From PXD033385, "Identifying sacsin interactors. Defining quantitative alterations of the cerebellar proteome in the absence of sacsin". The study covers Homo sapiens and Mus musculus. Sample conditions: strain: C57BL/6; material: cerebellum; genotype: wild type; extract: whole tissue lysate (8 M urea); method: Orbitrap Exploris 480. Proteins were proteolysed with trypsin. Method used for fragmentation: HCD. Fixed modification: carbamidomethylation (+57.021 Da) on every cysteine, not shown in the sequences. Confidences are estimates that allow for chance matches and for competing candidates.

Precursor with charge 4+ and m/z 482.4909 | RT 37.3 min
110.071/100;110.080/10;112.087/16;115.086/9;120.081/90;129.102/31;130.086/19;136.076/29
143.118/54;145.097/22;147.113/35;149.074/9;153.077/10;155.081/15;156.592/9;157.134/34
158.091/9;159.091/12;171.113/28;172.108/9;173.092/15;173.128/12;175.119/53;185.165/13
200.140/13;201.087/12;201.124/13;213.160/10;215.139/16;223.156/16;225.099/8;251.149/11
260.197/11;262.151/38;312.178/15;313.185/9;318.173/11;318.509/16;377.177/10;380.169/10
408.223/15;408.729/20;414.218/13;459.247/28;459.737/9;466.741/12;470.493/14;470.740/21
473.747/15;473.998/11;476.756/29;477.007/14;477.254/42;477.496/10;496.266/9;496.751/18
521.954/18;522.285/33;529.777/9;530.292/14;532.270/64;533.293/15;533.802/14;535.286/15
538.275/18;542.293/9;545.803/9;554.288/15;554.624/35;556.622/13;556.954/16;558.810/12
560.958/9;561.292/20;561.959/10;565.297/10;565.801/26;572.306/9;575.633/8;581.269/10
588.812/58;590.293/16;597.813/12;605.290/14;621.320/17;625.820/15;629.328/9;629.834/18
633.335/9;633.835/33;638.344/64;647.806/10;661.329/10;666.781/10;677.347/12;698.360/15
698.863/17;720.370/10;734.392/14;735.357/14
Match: MQHLIAREAEAAM(+15.99)FHR
Reliability: 80%
Runners-up: M(+15.99)QHLIAREAEAAMFHR (10%)
The doubt is over which residue is modified.
Observed mass: 1925.934 Da
Explained peaks under the best match: H immonium (110.071), F immonium (120.081), y1 (175.119), y3 (459.247), y14 3+ isotope (556.954), R-NH3 immonium (112.087), y2 (312.178), b11 2+ (625.820), y14 3+ (556.622), b6-NH3 (677.347), y2 2+ (156.592), y1-NH3 (158.091)